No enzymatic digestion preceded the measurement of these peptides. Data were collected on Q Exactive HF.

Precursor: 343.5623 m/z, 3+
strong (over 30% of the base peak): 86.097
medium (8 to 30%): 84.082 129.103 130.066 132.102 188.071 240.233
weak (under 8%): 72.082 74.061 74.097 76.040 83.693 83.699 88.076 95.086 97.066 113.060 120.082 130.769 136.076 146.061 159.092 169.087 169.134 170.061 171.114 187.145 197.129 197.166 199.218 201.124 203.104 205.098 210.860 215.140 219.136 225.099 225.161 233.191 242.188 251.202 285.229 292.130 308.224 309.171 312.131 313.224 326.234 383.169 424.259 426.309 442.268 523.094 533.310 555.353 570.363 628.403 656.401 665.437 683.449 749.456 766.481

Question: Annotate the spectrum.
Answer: L/I immonium 86.097 | K-NH3 immonium 84.082 | y1 132.102 | internal-LT-CO 187.145 | b5 570.363 | a3 285.229 | b6-H2O 665.437 | b4 442.268 | b4-H2O 424.259 | b2 242.188 | b6 683.449 | T immonium 74.061 | internal-LT 215.140 | b2-NH3 225.161 | b7-H2O 766.481 | b3 313.224 | internal-LT-H2O 197.129

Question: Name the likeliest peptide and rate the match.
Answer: KLAEKLTIL (0.99)

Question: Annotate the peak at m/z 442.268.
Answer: m/z 442.268 = b4; the first 4 residues (KLAE), charge 1+.

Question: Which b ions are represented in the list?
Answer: b2, b3, b4, b5 and b6.